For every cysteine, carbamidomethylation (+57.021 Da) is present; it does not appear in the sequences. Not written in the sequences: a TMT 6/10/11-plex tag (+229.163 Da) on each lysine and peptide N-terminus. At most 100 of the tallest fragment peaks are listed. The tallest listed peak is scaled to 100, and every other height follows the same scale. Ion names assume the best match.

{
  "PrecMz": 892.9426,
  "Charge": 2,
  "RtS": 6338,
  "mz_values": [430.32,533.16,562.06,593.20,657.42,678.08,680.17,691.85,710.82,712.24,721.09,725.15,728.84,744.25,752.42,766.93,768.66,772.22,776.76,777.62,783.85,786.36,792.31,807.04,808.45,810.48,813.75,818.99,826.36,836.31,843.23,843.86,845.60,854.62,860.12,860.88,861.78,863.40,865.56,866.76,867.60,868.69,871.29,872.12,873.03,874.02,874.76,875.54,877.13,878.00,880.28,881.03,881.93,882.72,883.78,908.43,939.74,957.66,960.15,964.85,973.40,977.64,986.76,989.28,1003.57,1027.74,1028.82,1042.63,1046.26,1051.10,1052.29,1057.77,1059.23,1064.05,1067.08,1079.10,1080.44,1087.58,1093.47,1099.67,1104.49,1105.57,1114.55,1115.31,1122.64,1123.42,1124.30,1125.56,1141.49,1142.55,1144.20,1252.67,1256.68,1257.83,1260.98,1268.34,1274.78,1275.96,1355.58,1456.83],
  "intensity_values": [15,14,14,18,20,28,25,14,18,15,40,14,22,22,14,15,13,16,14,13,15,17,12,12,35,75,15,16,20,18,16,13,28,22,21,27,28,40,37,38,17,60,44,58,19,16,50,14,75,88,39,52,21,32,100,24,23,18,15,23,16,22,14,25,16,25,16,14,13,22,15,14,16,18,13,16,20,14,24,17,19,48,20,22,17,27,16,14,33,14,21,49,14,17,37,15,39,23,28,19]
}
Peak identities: 430.32: b2; 533.16: y4; 593.20: b3; 680.17: y5; 808.45: b5; 883.78: parent-H2O^2+; 1087.58: b8-H2O; 1105.57: b8; 1252.67: b9; 1355.58: y11
Interpretation: SIYQSSPLFGM(ox)YF
Probability correct: 99%
Modified residues: oxidation on M11 | Formula: C82[13C]4H122N15[15N]O23S | Monoisotopic mass: 1783.8694 Da | Bond coverage: 5 of 12 | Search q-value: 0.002 | Organism: Mus musculus | Precursor neutral mass: 1783.871 Da | Specificity: one end was not made by the enzyme | Residues the ladder does not order: S1-I2, Q4-S5, S6-L8, G10-F13

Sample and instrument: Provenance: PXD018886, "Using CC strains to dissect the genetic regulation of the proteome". The sample was prepared from Mus musculus. Liver proteomes from male and female mice of 58 Collaborative Cross inbred strains were profiled to study genetic and sex regulation of protein abundance and map protein QTLs. Samples were multiplexed in twelve TMT11plex sets with a pooled reference channel, each fractionated before LC-MS/MS. Sample conditions: material: liver; strain: Collaborative Cross inbred strains (mixed); mixed: 10 Collaborative Cross mice of both sexes plus pooled reference channel. Enzyme used for proteolysis: trypsin. The peptide ions were fragmented by CID; the mass spectrometer was Orbitrap Fusion Lumos. MS2 resolution: low (0.5 m/z tolerance).